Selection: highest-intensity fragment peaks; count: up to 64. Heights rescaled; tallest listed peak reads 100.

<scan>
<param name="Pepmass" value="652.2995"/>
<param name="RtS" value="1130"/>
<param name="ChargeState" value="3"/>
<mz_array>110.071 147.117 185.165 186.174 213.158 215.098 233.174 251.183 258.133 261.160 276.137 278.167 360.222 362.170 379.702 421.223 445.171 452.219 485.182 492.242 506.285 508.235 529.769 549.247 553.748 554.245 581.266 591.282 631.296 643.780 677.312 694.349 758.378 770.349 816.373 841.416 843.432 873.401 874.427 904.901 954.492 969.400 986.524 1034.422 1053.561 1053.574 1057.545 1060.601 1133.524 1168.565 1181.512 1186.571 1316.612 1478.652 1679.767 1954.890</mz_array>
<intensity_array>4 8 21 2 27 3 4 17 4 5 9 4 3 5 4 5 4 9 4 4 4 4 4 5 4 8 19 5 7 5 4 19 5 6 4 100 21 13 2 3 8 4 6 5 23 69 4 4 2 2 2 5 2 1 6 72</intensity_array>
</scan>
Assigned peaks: 508.235 = y4; 758.378 = y6 +HL; 379.702 = y6++; 873.401 = y7 +D; 1057.545 = y9 +AL; 1186.571 = y10 +E; 1679.767 = y14; 276.137 = b2 +M[+15.9949]K; 969.400 = b8; 904.901 = b15++; 362.170 = y3-NH3; 1168.565 = y10-H2O; 1954.890 = precursor; 110.071 = imm. H
Call: M[+15.9949]KNSYEEALDHLETMK (prob. 0.90)
Chemical formula: C82H131N21O30S2; Calculated monoisotopic mass: 1953.8812 Da; Precursor error: -2.3 ppm; Cleavages seen: 8 of 15; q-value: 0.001; Stretches of unproven order: M1-K2, N3-E6, H11-L12, E13-M15

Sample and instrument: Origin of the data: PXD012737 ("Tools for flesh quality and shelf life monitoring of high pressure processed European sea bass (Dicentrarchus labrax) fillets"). Taxonomy: Dicentrarchus labrax. Proteins were cut into peptides with trypsin. The data come from TripleTOF 5600.